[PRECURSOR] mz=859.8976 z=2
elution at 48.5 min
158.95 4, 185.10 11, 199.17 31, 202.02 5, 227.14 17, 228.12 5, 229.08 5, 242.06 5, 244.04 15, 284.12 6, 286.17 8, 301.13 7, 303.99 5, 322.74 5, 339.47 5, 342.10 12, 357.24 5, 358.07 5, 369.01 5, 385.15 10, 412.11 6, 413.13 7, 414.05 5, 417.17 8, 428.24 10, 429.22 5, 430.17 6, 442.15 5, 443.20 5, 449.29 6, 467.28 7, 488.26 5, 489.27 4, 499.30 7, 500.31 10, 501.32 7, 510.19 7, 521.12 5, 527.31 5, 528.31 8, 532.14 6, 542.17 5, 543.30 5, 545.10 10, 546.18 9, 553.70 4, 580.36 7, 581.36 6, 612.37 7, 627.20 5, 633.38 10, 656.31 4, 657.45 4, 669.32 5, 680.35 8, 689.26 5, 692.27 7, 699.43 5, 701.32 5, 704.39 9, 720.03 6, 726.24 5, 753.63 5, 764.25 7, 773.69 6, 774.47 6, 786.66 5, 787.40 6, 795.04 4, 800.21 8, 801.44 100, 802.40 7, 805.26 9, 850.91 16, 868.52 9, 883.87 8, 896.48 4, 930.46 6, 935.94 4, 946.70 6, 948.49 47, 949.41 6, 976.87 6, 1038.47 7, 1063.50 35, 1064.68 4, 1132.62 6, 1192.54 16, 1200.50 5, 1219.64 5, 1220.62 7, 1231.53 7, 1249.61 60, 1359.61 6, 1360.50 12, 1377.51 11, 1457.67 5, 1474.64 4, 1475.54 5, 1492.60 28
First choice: ILDQGEDFPASEMTR(+10.01), very strong, 99%
Modified residues: a heavy SILAC label on R15
Precursor mass error: -2.9 ppm
Backbone bonds with an ion: 12 of 14
Protein: Endoplasmic reticulum resident protein 29 (ERP29, P30040)
Protein's organism: Homo sapiens
Precursor neutral mass: 1717.781 Da
Stretches of unproven order: S11-E12
Labelled peaks: 185.10 is y1 | 199.17 is a2 | 227.14 is b2 | 286.17 is y2 | 342.10 is b3 | 417.17 is y3 | 499.30 is a5 | 510.19 is b5-NH3 | 527.31 is b5 | 528.31 is y4-H2O | 633.38 is y5 | 656.31 is b6 | 680.35 is y12-H2O++ | 704.39 is y6 | 801.44 is y7 | 802.40 is y7 13C | 850.91 is precursor-H2O++ | 930.46 is y8-H2O | 948.49 is y8 | 949.41 is y8 13C | 1063.50 is y9 | 1064.68 is y9 13C | 1192.54 is y10 | 1231.53 is y11-H2O | 1249.61 is y11 | 1359.61 is y12-H2O | 1360.50 is y12-NH3 | 1377.51 is y12 | 1474.64 is y13-H2O | 1475.54 is y13-NH3 | 1492.60 is y13

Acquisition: Origin (species): Homo sapiens. Sample conditions: strain: HEK293 Flp-In T-REx; material: whole cell lysate; medium: SILAC DMEM high glucose with 10% dialyzed FBS; time: 72 h after siRNA transfection; silac mix: TRABD siRNA versus non-targeting siRNA. The digesting enzyme was trypsin. Acquisition: HCD on Orbitrap Ascend. Fragment m/z values are accurate only to about 0.5.